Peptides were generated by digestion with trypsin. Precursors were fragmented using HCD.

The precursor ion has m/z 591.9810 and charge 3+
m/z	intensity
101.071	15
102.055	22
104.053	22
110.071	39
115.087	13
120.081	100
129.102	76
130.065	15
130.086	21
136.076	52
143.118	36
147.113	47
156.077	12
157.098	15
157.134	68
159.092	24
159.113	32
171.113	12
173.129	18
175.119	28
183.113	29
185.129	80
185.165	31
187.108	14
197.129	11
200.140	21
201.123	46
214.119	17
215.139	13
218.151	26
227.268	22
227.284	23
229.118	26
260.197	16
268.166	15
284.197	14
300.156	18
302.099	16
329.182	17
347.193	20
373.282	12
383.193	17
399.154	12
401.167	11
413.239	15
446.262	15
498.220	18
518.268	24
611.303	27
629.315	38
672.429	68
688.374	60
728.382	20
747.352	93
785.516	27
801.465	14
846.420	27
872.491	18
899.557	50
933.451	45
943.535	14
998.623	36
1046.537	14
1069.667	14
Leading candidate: VEDATLVLSVGDEVEAK (90%)
Error: +9.5 ppm; Cleavages seen: 10 of 16; Precursor neutral mass: 1772.921 Da; Order taken from the database: V1-E2, D3-L6, G11-E13
Peak assignments: y1 = 147.113; y2 = 218.151; y3 = 347.193; y4 = 446.262; y7 = 747.352; y8 = 846.420; y9 = 933.451; y10 = 1046.537; b2 = 229.118; b6 = 629.315; b7 = 728.382; y1-H2O = 129.102; y1-NH3 = 130.086; y2-H2O = 200.140; y3-H2O = 329.182; b5-H2O = 498.220; b6-H2O = 611.303; a2 = 201.123; int. VEA = 300.156; int. GDE = 302.099; int. VGDE = 401.167; Imm-E = 102.055